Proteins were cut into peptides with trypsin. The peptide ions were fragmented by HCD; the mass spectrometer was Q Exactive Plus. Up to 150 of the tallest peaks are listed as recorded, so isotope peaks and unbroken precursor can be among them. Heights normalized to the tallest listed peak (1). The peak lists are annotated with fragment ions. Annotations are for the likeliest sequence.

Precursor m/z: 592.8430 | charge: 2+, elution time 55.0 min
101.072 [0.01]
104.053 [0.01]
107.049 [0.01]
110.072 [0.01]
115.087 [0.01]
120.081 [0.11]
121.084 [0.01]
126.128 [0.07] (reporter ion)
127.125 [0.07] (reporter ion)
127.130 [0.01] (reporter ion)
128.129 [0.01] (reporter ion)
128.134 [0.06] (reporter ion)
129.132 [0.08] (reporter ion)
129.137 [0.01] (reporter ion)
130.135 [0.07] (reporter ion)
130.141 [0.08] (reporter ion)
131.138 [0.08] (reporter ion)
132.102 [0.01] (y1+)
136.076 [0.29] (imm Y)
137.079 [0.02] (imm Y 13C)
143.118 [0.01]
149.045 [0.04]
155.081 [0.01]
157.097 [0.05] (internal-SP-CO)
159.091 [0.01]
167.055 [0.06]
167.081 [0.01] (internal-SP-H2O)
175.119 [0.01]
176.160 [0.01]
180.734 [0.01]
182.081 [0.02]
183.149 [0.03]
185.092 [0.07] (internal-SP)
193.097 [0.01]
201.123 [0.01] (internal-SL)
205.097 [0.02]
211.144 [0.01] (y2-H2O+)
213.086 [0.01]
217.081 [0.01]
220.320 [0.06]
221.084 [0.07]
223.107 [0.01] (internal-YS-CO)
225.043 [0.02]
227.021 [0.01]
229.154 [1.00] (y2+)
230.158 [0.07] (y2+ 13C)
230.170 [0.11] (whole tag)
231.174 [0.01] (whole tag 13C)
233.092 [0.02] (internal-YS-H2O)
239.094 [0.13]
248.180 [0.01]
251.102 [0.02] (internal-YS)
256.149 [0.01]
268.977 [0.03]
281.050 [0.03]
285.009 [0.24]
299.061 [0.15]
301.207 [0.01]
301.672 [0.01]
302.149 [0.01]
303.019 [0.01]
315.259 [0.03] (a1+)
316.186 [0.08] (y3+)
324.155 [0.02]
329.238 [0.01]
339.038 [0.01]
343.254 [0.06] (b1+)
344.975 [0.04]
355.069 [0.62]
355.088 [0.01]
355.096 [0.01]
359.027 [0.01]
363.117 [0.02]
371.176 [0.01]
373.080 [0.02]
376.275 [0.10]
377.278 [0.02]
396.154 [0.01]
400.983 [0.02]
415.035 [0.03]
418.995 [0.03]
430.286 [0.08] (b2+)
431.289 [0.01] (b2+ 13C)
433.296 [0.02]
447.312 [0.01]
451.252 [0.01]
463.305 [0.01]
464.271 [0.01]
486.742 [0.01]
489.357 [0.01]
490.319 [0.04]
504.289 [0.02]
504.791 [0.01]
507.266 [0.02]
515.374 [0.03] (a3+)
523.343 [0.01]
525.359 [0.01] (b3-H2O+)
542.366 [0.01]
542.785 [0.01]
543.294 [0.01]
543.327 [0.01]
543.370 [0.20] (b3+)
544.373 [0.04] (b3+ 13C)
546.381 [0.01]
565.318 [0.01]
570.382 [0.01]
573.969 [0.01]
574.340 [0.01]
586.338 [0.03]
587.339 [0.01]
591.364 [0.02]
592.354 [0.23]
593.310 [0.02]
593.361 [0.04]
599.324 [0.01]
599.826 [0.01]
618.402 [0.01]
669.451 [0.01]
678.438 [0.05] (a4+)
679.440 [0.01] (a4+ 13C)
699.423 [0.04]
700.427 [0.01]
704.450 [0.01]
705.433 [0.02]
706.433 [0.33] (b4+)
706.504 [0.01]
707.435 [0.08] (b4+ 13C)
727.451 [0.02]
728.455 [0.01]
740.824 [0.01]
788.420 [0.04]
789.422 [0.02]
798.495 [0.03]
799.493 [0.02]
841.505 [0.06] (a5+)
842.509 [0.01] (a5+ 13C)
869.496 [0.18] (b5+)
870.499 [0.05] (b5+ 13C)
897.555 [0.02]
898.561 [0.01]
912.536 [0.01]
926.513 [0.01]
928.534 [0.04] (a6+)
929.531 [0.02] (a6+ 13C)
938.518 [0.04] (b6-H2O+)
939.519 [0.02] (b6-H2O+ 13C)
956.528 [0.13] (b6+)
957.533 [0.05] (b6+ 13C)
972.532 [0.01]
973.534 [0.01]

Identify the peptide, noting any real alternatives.
* (+229.16)-LSLYYSPL (99%)

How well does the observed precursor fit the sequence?
The deviation from the calculated m/z of 592.8419 is +1.9 ppm.